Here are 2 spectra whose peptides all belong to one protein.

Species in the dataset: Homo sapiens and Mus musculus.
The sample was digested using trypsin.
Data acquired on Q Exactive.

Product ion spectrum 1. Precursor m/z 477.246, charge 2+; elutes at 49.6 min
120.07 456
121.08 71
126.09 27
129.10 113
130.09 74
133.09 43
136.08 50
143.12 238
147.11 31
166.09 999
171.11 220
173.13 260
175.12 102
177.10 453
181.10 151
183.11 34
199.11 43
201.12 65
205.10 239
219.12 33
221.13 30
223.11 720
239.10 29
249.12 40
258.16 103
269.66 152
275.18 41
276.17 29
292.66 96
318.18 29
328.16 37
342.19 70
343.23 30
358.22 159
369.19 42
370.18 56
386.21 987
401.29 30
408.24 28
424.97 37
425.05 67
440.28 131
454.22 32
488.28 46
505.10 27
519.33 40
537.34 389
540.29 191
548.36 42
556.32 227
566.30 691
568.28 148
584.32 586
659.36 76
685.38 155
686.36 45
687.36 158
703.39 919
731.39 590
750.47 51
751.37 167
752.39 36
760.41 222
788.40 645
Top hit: RTQPTFGF [high]
Interpreted peaks: 166.09 [y1+], 171.11 [PT-CO internal], 181.10 [PT-H2O internal], 199.11 [PT internal], 205.10 [y2-H2O+], 221.13 [TF-CO internal], 223.11 [y2+], 249.12 [TF internal], 258.16 [b2+], 292.66 [b5++], 358.22 [a3+], 369.19 [b3-NH3+], 370.18 [y3+], 386.21 [b3+], 556.32 [a5+], 566.30 [b5-H2O+], 568.28 [y5+], 584.32 [b5+], 703.39 [a6+], 731.39 [b6+], 760.41 [a7+], 788.40 [b7+]

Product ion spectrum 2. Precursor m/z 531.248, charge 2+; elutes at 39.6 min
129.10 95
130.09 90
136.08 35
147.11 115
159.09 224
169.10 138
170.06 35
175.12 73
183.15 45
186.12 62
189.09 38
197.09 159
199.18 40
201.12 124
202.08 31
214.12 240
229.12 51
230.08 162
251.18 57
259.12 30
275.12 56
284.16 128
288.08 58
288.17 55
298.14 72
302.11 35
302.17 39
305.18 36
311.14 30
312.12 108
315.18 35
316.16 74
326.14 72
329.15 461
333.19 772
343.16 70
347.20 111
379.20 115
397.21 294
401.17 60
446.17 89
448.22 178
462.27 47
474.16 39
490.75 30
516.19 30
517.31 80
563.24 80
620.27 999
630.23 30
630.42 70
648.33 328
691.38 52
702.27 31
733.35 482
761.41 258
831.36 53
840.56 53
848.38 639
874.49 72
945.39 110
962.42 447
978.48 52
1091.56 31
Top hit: VNDIGDDWK [very high]
Interpreted peaks: 129.10 [y1-H2O+], 130.09 [y1-NH3+], 147.11 [y1+], 159.09 [Imm-W], 186.12 [a2+], 197.09 [b2-NH3+], 201.12 [DI-CO internal], 202.08 [ND-CO internal], 214.12 [b2+], 229.12 [DI internal], 230.08 [ND internal], 288.08 [GDD internal], 302.11 [DW internal], 311.14 [b3-H2O+], 312.12 [b3-NH3+], 315.18 [y2-H2O+], 316.16 [y2-NH3+], 329.15 [b3+], 333.19 [y2+], 343.16 [NDI internal], 401.17 [DIGD internal], 448.22 [y3+], 474.16 [GDDW internal], 563.24 [y4+], 620.27 [y5+], 733.35 [y6+], 831.36 [y7-NH3+], 848.38 [y7+], 945.39 [y8-NH3+], 962.42 [y8+]

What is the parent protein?
Avidin (AVD, P02701, Gallus gallus).

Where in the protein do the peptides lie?
RTQPTFGF (83-90), VNDIGDDWK (127-135).

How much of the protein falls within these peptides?
The peptides cover 17 of the 152 residues, i.e. 11%.